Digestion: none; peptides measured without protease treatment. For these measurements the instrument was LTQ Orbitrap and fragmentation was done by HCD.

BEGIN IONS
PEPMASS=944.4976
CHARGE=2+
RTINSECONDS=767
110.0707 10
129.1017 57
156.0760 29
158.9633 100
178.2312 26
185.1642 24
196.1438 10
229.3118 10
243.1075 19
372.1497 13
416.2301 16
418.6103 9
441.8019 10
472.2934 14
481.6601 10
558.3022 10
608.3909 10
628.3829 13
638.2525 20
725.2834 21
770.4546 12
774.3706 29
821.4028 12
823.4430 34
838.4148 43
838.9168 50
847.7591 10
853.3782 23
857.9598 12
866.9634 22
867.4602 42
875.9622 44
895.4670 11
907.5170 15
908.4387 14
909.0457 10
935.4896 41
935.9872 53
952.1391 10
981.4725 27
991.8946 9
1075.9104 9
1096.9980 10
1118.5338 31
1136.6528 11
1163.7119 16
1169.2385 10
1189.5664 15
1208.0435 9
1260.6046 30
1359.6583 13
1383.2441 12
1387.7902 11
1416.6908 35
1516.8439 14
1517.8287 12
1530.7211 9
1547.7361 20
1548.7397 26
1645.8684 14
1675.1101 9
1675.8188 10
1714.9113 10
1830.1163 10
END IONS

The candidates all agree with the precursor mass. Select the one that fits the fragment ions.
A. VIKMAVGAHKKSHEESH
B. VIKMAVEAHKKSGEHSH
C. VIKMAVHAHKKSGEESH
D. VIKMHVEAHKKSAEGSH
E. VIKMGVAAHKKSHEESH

E = VIKMGVAAHKKSHEESH.

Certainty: 99%
Peaks accounted for:
| m/z | ion |
|---|---|
| 110.0707 | immonium H |
| 156.0760 | y1 |
| 185.1642 | a2 |
| 243.1075 | y2 |
| 372.1497 | y3 |
| 416.2301 | int(KMGV) |
| 472.2934 | b4 |
| 628.3829 | b6 |
| 638.2525 | y5 |
| 725.2834 | y6 |
| 770.4546 | b8 |
| 774.3706 | y14²⁺ |
| 823.4430 | b15²⁺ |
| 838.4148 | y15²⁺ |
| 838.9168 | y15²⁺ isotope |
| 853.3782 | y7 |
| 857.9598 | b16-H2O²⁺ |
| 866.9634 | b16²⁺ |
| 867.4602 | b16²⁺ isotope |
| 907.5170 | b9 |
| 935.4896 | precursor-H2O²⁺ |
| 935.9872 | precursor-NH3²⁺ |
| 981.4725 | y8 |
| 1118.5338 | y9 |
| 1163.7119 | b11 |
| 1189.5664 | y10 |
| 1260.6046 | y11 |
| 1359.6583 | y12 |
| 1387.7902 | b13 |
| 1416.6908 | y13 |
| 1516.8439 | b14 |
| 1517.8287 | b14 isotope |
| 1530.7211 | y14-NH3 |
| 1547.7361 | y14 |
| 1548.7397 | y14 isotope |
| 1645.8684 | b15 |
| 1675.8188 | y15 |
| 1714.9113 | b16-H2O |